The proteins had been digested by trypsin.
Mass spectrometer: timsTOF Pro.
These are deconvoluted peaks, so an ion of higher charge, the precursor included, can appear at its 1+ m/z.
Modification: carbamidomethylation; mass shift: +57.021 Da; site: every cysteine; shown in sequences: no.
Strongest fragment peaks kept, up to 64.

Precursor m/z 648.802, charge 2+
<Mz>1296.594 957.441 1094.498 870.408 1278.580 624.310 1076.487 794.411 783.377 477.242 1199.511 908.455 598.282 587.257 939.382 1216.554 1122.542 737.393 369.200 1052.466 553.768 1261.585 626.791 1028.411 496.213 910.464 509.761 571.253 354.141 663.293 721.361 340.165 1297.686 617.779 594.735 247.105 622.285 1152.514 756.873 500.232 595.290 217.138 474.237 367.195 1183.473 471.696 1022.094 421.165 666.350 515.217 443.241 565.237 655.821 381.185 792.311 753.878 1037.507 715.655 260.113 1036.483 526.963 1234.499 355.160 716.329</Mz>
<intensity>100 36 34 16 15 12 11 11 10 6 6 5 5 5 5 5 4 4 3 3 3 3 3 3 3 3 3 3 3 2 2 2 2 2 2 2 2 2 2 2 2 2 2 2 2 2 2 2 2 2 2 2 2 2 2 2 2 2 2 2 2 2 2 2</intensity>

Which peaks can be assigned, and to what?
783.377 y6, 870.408 y7, 957.441 y8, 1094.498 y9, 598.282 y10^2, 340.165 b3, 1076.487 y9-H2O, 496.213 b5-H2O, 1296.594 p

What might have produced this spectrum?
TTHSSSTSWFR (0.99)